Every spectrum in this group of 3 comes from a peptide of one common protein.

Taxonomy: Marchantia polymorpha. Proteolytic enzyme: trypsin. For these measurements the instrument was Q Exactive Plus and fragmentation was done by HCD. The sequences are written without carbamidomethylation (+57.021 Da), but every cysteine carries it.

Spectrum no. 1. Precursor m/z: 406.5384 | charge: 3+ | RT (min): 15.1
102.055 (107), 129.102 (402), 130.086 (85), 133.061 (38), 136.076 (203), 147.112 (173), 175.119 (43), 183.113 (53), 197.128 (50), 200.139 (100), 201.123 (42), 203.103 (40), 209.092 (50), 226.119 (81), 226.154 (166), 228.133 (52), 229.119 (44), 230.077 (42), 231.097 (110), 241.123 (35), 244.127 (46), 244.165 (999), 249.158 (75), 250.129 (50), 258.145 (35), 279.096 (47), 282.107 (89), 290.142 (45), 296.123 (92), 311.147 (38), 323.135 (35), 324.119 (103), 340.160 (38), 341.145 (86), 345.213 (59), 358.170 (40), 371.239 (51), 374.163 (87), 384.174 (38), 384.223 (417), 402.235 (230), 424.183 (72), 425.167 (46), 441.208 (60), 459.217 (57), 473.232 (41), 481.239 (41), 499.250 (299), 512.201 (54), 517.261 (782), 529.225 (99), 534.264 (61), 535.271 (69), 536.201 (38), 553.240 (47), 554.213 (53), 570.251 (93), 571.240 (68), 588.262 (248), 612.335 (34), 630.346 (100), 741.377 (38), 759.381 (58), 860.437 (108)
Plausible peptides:
#1 NDKTEIDGTPK, 99%
Matched peaks:
| m/z | ion |
|---|---|
| 244.17 | y2 |
| 517.26 | y5 |
| 384.22 | y4-H2O |
| 129.10 | y1-H2O |
| 499.25 | y5-H2O |
| 588.26 | b5 |
| 402.24 | y4 |
| 147.11 | y1 |
| 226.15 | y2-H2O |
| 231.10 | internal TE |
| 860.44 | y8 |
| 102.06 | imm(E) |
| 630.35 | y6 |
| 570.25 | b5-H2O |
| 341.15 | b3-NH3 |
| 130.09 | y1-NH3 |
| 571.24 | b5-NH3 |
| 441.21 | b4-H2O |
| 345.21 | y3 |
| 759.38 | y7 |
| 459.22 | b4 |
| 250.13 | y5-H2O 2+ |
| 244.13 | internal DK |
| 229.12 | internal ID |
| 230.08 | b2 |
| 201.12 | internal ID-CO |
| 358.17 | b3 |
| 203.10 | internal TE-CO |
| 741.38 | y7-H2O |
| 340.16 | b3-H2O |
| 612.34 | y6-H2O |

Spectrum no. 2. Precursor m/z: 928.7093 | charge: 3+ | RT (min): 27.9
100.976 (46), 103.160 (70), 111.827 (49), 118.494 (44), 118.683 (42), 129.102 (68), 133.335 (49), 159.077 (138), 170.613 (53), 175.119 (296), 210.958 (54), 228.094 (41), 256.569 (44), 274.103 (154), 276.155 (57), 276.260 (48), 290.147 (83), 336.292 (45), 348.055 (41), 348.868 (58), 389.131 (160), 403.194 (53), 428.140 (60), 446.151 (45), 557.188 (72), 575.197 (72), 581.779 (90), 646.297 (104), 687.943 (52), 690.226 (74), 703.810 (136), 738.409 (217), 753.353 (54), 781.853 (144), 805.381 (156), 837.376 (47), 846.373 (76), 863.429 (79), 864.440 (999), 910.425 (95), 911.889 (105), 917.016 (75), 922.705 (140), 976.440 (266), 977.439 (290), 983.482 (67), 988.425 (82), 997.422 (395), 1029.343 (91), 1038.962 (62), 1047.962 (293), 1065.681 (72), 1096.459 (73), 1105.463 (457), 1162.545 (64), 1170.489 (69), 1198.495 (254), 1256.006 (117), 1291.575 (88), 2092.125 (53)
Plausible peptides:
#1 TGDDGEDTGNMEGVDEGKGDSGNKEDR, 99%
Matched peaks:
| m/z | ion |
|---|---|
| 1105.46 | y21 2+ |
| 997.42 | y19 2+ |
| 175.12 | y1 |
| 1047.96 | y20 2+ |
| 977.44 | y9 |
| 1198.50 | y23 2+ |
| 389.13 | b4 |
| 805.38 | y7 |
| 274.10 | b3 |
| 781.85 | y15 2+ |
| 922.71 | parent-H2O 3+ |
| 159.08 | b2 |
| 703.81 | y13 2+ |
| 1256.01 | y24 2+ |
| 911.89 | y17 2+ |
| 646.30 | y12 2+ |
| 581.78 | y11 2+ |
| 1291.58 | y12 |
| 290.15 | y2 |
| 988.43 | y19-H2O 2+ |
| 846.37 | y16 2+ |
| 690.23 | b7 |
| 1096.46 | y21-H2O 2+ |
| 575.20 | b6 |
| 557.19 | b6-H2O |
| 1162.55 | y11 |
| 1038.96 | y20-H2O 2+ |
| 428.14 | b5-H2O |
| 753.35 | y14 2+ |
| 403.19 | y7 2+ |
| 837.38 | y16-H2O 2+ |
| 446.15 | b5 |

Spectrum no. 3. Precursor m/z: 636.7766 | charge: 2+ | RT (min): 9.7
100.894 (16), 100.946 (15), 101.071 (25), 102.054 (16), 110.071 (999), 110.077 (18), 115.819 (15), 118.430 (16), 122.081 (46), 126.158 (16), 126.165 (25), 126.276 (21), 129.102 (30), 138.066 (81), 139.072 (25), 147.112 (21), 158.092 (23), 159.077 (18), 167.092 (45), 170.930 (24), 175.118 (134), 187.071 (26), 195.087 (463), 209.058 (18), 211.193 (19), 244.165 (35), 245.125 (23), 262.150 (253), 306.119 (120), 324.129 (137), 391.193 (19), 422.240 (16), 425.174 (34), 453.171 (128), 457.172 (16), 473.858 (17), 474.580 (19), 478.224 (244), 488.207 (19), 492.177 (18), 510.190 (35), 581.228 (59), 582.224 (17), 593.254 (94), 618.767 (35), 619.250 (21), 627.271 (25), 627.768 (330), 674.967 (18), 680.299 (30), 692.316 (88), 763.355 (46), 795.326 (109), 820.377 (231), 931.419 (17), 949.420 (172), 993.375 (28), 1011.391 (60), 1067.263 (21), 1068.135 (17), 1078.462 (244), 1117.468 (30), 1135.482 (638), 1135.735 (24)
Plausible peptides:
#1 HGEEGAVDSESR, 99%
Matched peaks:
| m/z | ion |
|---|---|
| 110.07 | imm(H) |
| 1135.48 | y11 |
| 195.09 | b2 |
| 627.77 | parent-H2O 2+ |
| 262.15 | y2 |
| 1078.46 | y10 |
| 478.22 | y4 |
| 820.38 | y8 |
| 949.42 | y9 |
| 324.13 | b3 |
| 175.12 | y1 |
| 453.17 | b4 |
| 306.12 | b3-H2O |
| 795.33 | b8 |
| 593.25 | y5 |
| 692.32 | y6 |
| 1011.39 | b10 |
| 581.23 | b6 |
| 763.36 | y7 |
| 167.09 | a2 |
| 510.19 | b5 |
| 425.17 | a4 |
| 1117.47 | y11-H2O |
| 680.30 | b7 |
| 187.07 | internal GE |
| 158.09 | y1-NH3 |
| 245.13 | y2-NH3 |
| 391.19 | y3 |
| 159.08 | internal GE-CO |
| 492.18 | b5-H2O |
| 102.05 | imm(E) |

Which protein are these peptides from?
TPX2 C-terminal domain-containing protein (AXG93_517s1340, A0A176VI50).

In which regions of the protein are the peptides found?
TGDDGEDTGNMEGVDEGKGDSGNKEDR (116-142), NDKTEIDGTPK (191-201), HGEEGAVDSESR (205-216).

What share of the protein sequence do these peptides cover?
Residues covered: 50; residues in the protein: 636; coverage: 8%.